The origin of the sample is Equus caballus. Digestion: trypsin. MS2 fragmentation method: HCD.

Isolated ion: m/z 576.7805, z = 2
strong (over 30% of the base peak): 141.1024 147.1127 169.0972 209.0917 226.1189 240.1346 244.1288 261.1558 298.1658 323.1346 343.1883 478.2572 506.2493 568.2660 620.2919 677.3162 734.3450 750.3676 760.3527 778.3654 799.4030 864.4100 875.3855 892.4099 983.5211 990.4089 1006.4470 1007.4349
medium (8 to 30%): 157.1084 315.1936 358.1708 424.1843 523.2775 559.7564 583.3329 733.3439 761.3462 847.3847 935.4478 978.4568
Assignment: RWYNGTNNK (confident)
Molecular formula: C50H73N17O15 | Precursor mass error: -0.7 ppm | Bond coverage: 7 of 8 | Cleavage: one end was not made by the enzyme
Interpreted peaks: 892.4099: b7, 147.1127: y1, 677.3162: b5, 778.3654: b6, 750.3676: a6, 244.1288: y2-NH3, 261.1558: y2, 506.2493: b3, 620.2919: b4, 875.3855: b7-NH3, 478.2572: a3, 864.4100: a7, 1006.4470: b8, 760.3527: b6-H2O, 568.2660: precursor-NH3²⁺, 343.1883: b2, 761.3462: b6-NH3, 978.4568: y8-H2O, 315.1936: a2, 358.1708: y3-NH3